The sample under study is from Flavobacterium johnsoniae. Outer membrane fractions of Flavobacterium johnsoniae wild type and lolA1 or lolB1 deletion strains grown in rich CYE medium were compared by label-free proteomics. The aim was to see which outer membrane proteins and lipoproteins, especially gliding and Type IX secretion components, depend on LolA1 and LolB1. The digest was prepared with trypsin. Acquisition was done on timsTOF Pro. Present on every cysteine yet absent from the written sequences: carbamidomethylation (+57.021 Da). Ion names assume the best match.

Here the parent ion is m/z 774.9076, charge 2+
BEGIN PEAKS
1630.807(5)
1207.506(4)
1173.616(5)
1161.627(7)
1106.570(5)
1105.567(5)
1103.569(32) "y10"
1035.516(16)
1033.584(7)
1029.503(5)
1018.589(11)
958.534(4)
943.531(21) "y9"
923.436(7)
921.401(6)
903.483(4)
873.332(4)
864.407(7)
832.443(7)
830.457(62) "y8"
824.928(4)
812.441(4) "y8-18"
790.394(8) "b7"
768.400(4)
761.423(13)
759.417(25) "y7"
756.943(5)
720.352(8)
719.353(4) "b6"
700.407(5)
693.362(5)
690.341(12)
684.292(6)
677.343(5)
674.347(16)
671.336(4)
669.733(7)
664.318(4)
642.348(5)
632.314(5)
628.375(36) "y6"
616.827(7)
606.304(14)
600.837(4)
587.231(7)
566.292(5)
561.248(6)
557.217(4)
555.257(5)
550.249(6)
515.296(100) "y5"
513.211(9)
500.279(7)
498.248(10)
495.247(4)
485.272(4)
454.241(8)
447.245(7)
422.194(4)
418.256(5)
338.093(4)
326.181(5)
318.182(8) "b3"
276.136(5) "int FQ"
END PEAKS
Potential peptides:
1. GLFQCIAMIPGVSR (high)
Modified residues: only the fixed ones
Calculated monoisotopic mass: 1547.7952 Da
Error: +3.5 ppm
Matched intensity: 47%
Cleavages seen: 7 of 13
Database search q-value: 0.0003
From protein: Undecaprenyl-diphosphatase (uppP, Q9RB37)
Location: 142-155
Taxon: Flavobacterium johnsoniae
Order taken from the database: G1-F3, P10-R14